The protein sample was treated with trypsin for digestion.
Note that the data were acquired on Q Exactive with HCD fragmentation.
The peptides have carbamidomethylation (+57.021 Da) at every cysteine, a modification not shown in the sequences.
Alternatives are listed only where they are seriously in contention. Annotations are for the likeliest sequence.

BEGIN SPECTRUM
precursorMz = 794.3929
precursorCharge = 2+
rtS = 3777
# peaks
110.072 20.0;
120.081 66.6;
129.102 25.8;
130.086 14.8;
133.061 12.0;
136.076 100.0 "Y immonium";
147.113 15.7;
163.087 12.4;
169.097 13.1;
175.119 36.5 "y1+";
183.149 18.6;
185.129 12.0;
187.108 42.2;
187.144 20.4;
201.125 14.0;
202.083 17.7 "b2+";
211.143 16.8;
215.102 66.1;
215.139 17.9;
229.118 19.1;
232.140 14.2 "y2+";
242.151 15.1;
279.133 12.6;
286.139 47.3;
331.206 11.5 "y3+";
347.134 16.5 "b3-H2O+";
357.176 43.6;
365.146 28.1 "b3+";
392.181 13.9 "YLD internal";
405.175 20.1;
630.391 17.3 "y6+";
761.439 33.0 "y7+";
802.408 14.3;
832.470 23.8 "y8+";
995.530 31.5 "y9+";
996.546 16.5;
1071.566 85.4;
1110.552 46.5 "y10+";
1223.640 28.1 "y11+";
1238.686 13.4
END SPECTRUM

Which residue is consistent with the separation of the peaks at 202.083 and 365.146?
The separation is 163.063, consistent with tyrosine (Y) at residue mass 163.063.

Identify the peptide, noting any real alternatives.
NSYLDYAMSVIVGR
Match probability: 99%

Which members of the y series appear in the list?
y1, y2, y3, y6, y7, y8, y9, y10 and y11.